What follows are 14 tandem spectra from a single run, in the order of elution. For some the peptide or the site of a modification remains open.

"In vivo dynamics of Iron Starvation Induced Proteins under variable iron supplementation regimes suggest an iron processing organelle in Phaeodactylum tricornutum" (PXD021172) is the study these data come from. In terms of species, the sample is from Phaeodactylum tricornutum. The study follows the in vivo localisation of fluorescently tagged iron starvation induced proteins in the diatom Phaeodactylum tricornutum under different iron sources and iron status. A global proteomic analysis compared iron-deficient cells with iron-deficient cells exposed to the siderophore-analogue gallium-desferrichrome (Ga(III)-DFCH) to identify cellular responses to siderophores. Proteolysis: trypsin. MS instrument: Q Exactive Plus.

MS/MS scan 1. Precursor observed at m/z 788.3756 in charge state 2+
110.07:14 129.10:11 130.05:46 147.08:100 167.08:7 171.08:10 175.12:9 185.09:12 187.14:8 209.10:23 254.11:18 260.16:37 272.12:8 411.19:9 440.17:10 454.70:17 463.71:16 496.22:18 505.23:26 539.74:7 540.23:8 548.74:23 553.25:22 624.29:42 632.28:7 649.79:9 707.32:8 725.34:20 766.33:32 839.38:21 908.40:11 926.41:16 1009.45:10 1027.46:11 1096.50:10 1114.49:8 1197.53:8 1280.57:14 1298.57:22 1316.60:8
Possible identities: {"HAAC(+57.02)LATNSTSTTIQ": "moderate"}
Neutral mass: 1574.737 Da
Fragment matches:
y1	147.08
y2	260.16
b2	209.10
b4	440.17
b5	553.25
b6	624.29
b7	725.34
b8	839.38
b9	926.41
b9 2+	463.71
b10	1027.46
b11	1114.49
b13	1316.60
y1-NH3	130.05
b7-H2O	707.32
b8-H2O 2+	411.19
b9-H2O	908.40
b9-H2O 2+	454.70
b10-H2O	1009.45
b10-H2O 2+	505.23
b11-H2O 2+	548.74
b12-H2O	1197.53
b13-H2O	1298.57
b13-H2O 2+	649.79
Imm-H	110.07

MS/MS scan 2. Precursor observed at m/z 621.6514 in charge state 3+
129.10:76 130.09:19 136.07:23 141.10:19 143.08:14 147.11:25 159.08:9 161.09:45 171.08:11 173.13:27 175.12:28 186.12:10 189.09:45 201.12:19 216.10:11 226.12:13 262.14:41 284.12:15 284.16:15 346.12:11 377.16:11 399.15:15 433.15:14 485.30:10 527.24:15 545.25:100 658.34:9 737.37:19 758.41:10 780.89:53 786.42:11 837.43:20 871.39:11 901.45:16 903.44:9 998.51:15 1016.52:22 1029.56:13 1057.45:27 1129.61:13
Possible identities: {"TSISSEEVKDKIPADDK picked at isotope +1": "very strong"}
Explained intensity: 71%; Bonds covered: 9 of 16; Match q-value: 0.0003; Protein's organism: Phaeodactylum tricornutum; Neutral mass: 1861.932 Da (M+1 peak)
Fragment matches:
y1	147.11
y2	262.14
y3	377.16
y5	545.25
y6	658.34
y9	1029.56
y13 2+	737.37
y14 2+	780.89
y15 2+	837.43
b2	189.09
y1-H2O	129.10
y1-NH3	130.09
y5-H2O	527.24
b2-H2O	171.08
b3-H2O	284.16
a2	161.09
SI-CO internal	173.13
SI internal	201.12
PAD internal	284.12
SEE internal	346.12
PADD internal	399.15
SSEE internal	433.15
KDKI internal	485.30

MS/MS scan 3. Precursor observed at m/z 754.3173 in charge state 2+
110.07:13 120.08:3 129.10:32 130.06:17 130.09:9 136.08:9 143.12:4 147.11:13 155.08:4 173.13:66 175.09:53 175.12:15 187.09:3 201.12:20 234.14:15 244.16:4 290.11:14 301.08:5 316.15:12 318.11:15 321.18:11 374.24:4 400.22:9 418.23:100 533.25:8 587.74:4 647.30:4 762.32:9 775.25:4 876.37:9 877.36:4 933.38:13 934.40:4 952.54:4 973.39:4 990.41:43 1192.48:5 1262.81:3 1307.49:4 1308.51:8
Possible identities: {"SLDW(+15.99)GGNDNDPSSK": "strong"}
Mass error: -1.5 ppm; Explained intensity: 72%; Bonds covered: 12 of 13; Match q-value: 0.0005; Protein's organism: Phaeodactylum tricornutum; Neutral mass: 1506.620 Da
Fragment matches:
y1	147.11
y2	234.14
y3	321.18
y4	418.23
y5	533.25
y6	647.30
y7	762.32
y8	876.37
y9	933.38
y10	990.41
y11	1192.48
y12	1307.49
b2	201.12
b3	316.15
y1-H2O	129.10
y1-NH3	130.09
y4-H2O	400.22
y10-NH3	973.39
y11-H2O 2+	587.74
a2	173.13
DW(+15.99)-CO internal	290.11
DW(+15.99) internal	318.11

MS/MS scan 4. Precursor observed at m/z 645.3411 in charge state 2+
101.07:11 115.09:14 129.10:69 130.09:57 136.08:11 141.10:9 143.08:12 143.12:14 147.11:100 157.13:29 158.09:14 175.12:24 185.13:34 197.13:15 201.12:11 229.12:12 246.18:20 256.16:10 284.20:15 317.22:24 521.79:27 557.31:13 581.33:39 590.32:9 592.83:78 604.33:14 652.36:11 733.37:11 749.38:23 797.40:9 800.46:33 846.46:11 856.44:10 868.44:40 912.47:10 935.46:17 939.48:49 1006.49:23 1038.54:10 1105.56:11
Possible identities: unknown
Neutral mass: 1288.668 Da

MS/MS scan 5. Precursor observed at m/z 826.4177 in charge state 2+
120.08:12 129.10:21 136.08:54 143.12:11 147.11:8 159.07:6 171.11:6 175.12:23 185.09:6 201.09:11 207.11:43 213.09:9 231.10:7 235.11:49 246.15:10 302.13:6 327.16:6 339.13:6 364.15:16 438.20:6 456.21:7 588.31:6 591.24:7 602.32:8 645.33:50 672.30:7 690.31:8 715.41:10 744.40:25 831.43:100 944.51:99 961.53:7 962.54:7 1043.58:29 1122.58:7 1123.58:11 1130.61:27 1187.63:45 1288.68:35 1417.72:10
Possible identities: {"YAETGSVISVGD(+57.02)GIAR": "moderate"}
Neutral mass: 1650.821 Da
Fragment matches:
y1	175.12
y2	246.15
y5	588.31
y6	645.33
y7	744.40
y8	831.43
y9	944.51
y10	1043.58
y11	1130.61
y12	1187.63
y13	1288.68
y14	1417.72
b2	235.11
b3	364.15
b6-H2O	591.24
b7-H2O	690.31
a2	207.11
GI-CO internal	143.12
TG internal	159.07
GI internal	171.11
AE internal	201.09
ET-H2O internal	213.09
ET internal	231.10
AET internal	302.13
Imm-Y	136.08

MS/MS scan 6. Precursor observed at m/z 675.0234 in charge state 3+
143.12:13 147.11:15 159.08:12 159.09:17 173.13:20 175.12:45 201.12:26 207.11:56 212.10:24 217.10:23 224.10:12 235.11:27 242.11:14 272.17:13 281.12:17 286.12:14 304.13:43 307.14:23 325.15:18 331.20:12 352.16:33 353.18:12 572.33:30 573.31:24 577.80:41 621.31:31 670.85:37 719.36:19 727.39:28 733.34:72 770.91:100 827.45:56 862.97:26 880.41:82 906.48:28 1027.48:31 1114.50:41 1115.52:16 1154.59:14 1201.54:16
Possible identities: {"(+57.02)-GPSALSLVSPGIAEDSGRPR": "moderate"}
Neutral mass: 2022.048 Da
Fragment matches:
y1	175.12
y2	272.17
y5	572.33
y11	1154.59
y11 2+	577.80
y12 2+	621.31
y13 2+	670.85
y14 2+	727.39
y15 2+	770.91
y16 2+	827.45
y17 2+	862.97
y18 2+	906.48
b2	212.10
b3-H2O	281.12
b4-H2O	352.16
SA internal	159.08
LS-CO internal	173.13
LS internal	201.12
SPG-H2O internal	224.10
SPG internal	242.11

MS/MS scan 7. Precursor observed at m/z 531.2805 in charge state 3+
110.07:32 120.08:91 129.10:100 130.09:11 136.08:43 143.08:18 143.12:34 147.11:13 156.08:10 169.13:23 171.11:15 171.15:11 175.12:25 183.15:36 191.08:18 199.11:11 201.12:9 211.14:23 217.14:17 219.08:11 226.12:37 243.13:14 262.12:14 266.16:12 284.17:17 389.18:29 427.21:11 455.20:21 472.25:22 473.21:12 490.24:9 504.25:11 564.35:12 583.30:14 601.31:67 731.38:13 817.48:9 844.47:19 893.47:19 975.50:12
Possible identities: {"(+57.02)-VSYPIFNIPGYHK": "weak"}
Neutral mass: 1590.820 Da
Fragment matches:
y1	147.11
y2	284.17
y5	601.31
y8	975.50
b4	504.25
y1-NH3	130.09
y2-H2O	266.16
b2-H2O	226.12
b3-H2O	389.18
a1	129.10
PI-CO internal	183.15
PI internal	211.14
FN internal	262.12
PGYH internal	455.20
PIFN internal	472.25
Imm-H	110.07
Imm-F	120.08
Imm-Y	136.08

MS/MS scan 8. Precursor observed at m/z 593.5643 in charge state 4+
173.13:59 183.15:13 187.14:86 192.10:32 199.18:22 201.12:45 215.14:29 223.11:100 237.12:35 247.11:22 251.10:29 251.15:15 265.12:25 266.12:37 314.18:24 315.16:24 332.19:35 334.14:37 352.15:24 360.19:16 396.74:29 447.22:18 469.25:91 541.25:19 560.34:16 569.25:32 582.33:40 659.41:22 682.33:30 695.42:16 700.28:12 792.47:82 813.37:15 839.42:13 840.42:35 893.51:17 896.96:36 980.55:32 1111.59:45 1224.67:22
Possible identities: {"ISYTILC(+57.02)ASHLMSTPLIHQGK picked at isotope +1": "very strong"}
Explained intensity: 82%; Bonds covered: 12 of 20; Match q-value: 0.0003; Protein's organism: Phaeodactylum tricornutum; Neutral mass: 2370.228 Da (M+1 peak)
Fragment matches:
y3	332.19
y4	469.25
y5	582.33
y6	695.42
y7	792.47
y7 2+	396.74
y8	893.51
y9	980.55
y10	1111.59
y11	1224.67
y15 2+	840.42
y16 2+	896.96
b2	201.12
y3-H2O	314.18
y3-NH3	315.16
b4-H2O	447.22
a2	173.13
TI-CO internal	187.14
TI internal	215.14
SY-CO internal	223.11
YT-CO internal	237.12
YT-H2O internal	247.11
SY internal	251.10
HL internal	251.15
YT internal	265.12
HQ internal	266.12
SYT-H2O internal	334.14
SYT internal	352.15

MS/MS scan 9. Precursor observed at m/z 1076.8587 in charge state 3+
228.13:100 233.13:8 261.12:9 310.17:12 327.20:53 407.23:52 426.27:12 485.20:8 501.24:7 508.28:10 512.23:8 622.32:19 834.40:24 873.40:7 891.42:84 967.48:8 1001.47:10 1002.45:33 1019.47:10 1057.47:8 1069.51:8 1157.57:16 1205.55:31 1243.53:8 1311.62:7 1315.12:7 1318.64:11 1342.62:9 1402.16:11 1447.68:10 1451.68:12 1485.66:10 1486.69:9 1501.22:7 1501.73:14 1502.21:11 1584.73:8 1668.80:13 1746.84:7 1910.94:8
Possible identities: unassigned
Neutral mass: 3227.554 Da

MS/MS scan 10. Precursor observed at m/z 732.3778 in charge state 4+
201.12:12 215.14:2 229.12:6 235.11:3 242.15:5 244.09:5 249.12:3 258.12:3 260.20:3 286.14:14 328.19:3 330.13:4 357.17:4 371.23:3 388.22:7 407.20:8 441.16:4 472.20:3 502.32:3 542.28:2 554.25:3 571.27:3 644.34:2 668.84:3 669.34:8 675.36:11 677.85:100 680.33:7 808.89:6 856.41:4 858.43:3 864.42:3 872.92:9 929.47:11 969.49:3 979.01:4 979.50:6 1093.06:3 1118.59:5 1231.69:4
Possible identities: {"GIDIQDVDLVIQFDPPRDVDTYVHR picked at isotope +1": "strong"}
Explained intensity: 80%; Bonds covered: 9 of 24; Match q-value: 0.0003; Protein's organism: Phaeodactylum tricornutum; Neutral mass: 2925.482 Da (M+1 peak)
Fragment matches:
y5	675.36
y11 2+	677.85
y13 2+	808.89
y14 2+	872.92
y15 2+	929.47
y16 2+	979.01
y18 2+	1093.06
b3	286.14
b8	856.41
b9	969.49
y11-H2O 2+	668.84
y11-NH3 2+	669.34
y14-NH3 2+	864.42
ID-CO internal	201.12
ID internal	229.12
IQ internal	242.15
QD internal	244.09
VDL internal	328.19
DVD internal	330.13
DIQ internal	357.17
DIQD internal	472.20
PPRDVD internal	680.33
y16 2+ isotope	979.50

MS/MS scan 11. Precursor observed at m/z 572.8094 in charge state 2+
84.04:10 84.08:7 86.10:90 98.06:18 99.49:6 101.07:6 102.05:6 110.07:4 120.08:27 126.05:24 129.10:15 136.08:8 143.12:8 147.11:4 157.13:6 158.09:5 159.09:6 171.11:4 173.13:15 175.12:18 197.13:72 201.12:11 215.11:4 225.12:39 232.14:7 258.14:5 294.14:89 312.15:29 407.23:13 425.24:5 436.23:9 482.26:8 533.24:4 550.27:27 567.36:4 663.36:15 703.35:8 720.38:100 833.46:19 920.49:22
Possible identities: {"(+27.99)-PVSLGINGFGR": "strong"}
Mass error: +0.5 ppm; Explained intensity: 89%; Bonds covered: 9 of 10; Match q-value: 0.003; Neutral mass: 1143.604 Da
Fragment matches:
y1	175.12
y2	232.14
y4	436.23
y5	550.27
y6	663.36
y7	720.38
y8	833.46
y9	920.49
b1	126.05
b2	225.12
b3	312.15
b4	425.24
b5	482.26
y1-NH3	158.09
y2-NH3	215.11
y5-NH3	533.24
y7-NH3	703.35
b3-H2O	294.14
b4-H2O	407.23
a1	98.06
a2	197.13
LG-CO internal	143.12
LG internal	171.11
SL-CO internal	173.13
SL internal	201.12
SLG internal	258.14
Imm-L/I	86.10
Imm-F	120.08

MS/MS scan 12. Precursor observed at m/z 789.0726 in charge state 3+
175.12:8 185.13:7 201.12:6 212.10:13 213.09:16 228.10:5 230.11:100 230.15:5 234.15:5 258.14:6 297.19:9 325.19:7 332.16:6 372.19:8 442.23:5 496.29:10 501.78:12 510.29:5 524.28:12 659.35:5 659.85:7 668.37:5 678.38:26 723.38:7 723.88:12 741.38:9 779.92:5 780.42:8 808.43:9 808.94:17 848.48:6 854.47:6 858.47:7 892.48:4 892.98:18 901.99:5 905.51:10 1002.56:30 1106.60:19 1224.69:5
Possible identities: {"LAEQLADLEESYPGGLPAYLSK picked at isotope +1": "strong"}
Explained intensity: 30%; Bonds covered: 9 of 21; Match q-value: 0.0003; Protein's organism: Phaeodactylum tricornutum; Neutral mass: 2364.196 Da (M+1 peak)
Fragment matches:
y2	234.15
y4	510.29
y6	678.38
y9	905.51
y10	1002.56
y10 2+	501.78
b2	185.13
b4	442.23
b7	741.38
b8	854.47
PGG internal	212.10
PGGL internal	325.19
PAY internal	332.16

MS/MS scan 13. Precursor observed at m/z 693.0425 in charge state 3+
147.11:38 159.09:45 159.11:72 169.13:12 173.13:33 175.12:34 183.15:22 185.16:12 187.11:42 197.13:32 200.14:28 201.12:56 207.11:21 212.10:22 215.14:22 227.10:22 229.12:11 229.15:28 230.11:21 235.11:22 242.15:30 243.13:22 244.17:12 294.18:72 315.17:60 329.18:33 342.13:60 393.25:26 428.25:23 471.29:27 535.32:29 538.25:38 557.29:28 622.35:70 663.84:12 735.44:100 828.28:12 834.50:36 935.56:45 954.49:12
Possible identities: {"SVQIEMPEDLTVISAAVFK": "strong"}
Mass error: +11.7 ppm; Explained intensity: 75%; Bonds covered: 12 of 18; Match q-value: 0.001; Protein's organism: Phaeodactylum tricornutum; Neutral mass: 2076.106 Da
Fragment matches:
y1	147.11
y2	294.18
y3	393.25
y3 2+	197.13
y5	535.32
y6	622.35
y7	735.44
y8	834.50
y9	935.56
b2	187.11
b3	315.17
b4	428.25
b5	557.29
a2	159.11
TV-CO internal	173.13
TV internal	201.12
SAA-H2O internal	212.10
LT internal	215.14
PE internal	227.10
DL internal	229.12
SAA internal	230.11
QI internal	242.15
IE internal	243.13
SAAV internal	329.18
PED internal	342.13

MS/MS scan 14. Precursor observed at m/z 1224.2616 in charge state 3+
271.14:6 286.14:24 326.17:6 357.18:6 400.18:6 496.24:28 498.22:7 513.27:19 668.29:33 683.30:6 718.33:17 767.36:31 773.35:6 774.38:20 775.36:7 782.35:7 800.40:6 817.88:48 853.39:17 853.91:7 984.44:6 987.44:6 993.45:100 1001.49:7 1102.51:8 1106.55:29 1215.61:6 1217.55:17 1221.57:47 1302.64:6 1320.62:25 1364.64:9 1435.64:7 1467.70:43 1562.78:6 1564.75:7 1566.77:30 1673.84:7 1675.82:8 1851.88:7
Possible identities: {"VEGNIGTC(+57.02)GITDFAQAALGDIVFVDLPEVGDSFDK picked at isotope +1": "very strong"}
Explained intensity: 75%; Bonds covered: 18 of 34; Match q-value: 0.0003; Protein's organism: Phaeodactylum tricornutum; Neutral mass: 3669.763 Da (M+1 peak)
Fragment matches:
y4	496.24
y6	668.29
y7	767.36
y9	993.45
y10	1106.55
y11	1221.57
y12	1320.62
y13	1467.70
y14	1566.77
y17	1851.88
b3	286.14
b4	400.18
b5	513.27
b10	1001.49
b11	1102.51
b12	1217.55
b13	1364.64
b14	1435.64
y12-H2O	1302.64
y14-NH3 2+	775.36
b10-NH3	984.44
AQA internal	271.14
DLP internal	326.17
ALGD internal	357.18
PEVGD internal	498.22